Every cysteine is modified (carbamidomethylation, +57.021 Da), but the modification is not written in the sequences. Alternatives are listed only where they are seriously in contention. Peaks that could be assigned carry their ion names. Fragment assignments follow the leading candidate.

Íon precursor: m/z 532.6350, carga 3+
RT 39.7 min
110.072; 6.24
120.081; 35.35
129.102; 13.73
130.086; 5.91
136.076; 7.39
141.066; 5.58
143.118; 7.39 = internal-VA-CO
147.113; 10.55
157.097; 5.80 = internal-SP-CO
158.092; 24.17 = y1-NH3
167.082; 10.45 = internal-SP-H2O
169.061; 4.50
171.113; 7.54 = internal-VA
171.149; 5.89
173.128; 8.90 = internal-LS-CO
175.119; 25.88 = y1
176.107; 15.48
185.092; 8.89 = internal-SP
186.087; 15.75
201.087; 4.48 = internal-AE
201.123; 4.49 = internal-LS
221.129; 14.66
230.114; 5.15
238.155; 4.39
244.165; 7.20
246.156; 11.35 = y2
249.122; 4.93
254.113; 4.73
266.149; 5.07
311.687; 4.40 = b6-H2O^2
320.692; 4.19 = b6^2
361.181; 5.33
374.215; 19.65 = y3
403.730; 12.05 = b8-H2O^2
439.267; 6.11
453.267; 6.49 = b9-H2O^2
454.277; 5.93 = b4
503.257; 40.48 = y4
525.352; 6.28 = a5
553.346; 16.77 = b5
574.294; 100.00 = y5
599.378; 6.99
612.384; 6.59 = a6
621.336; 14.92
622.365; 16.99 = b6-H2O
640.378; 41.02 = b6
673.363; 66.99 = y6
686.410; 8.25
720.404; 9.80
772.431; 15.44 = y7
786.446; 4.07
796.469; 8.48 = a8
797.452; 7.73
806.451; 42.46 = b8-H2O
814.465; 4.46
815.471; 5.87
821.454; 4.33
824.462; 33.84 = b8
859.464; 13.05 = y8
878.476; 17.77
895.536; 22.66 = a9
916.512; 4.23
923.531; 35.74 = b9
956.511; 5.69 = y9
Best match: RPLSVSPSVVAEQAR
Match confidence: near certain, 99%
Mods: none
Formula: C68H118N22O22
Theoretical neutral mass: 1594.8791 Da
Intensity explained: 70%
Bond coverage: 11 of 14
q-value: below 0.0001
Protein: SsnA protein (ssnA, Q1CYT7)
Taxon: Myxococcus xanthus
Measured neutral mass: 1594.883 Da
Stretches of unproven order: R1-S4

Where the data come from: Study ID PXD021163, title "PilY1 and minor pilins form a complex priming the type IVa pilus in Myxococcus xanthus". The sample was taken from Myxococcus xanthus DK 1622. The sample: strain: DK1622 derivative. Protein cleavage by trypsin. Mass spectrometer used: Q Exactive.